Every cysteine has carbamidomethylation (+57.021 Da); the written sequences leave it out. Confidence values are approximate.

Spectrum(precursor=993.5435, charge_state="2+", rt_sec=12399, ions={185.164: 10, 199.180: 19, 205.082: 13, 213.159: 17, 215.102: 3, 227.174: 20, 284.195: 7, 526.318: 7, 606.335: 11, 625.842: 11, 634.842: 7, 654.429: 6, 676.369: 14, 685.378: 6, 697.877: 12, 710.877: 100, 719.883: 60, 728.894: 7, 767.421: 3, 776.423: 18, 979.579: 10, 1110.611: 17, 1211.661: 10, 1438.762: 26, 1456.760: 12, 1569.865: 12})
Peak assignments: y2 at 205.082; b2 at 227.174; b3 at 284.195; b5 at 526.318; b6 at 654.429; b9 at 979.579; b10 at 1110.611; b11 at 1211.661; b11(2+) at 606.335; b12(2+) at 634.842; b13(2+) at 685.378; b14 at 1456.760; b14(2+) at 728.894; b15 at 1569.865; b12-H2O(2+) at 625.842; b13-H2O(2+) at 676.369; b14-H2O at 1438.762; b14-H2O(2+) at 719.883; b15-H2O(2+) at 776.423; a2 at 199.180; internal LV-CO at 185.164; internal LV at 213.159; internal VD at 215.102
Call: LLGLEKPVEMTGTSILVDA 0.99
Modifications: none; Formula: C88H152N20O29S; Calculated mass: 1985.0755 Da; Bond coverage: 12 of 18; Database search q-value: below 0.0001; Order not shown by the fragments: L4-E5, P7-E9, L16-V17, D18-A19

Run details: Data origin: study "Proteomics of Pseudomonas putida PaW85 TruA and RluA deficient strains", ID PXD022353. organism=Pseudomonas putida KT2440. Conditions of this sample: strain: PaW85 (KT2440 isogenic); material: whole cells; genotype: rluA deletion; medium: M9 glucose + casamino acids; time: mid-log phase. The enzyme used for digestion was trypsin. Instrument for these spectra: LTQ Orbitrap XL.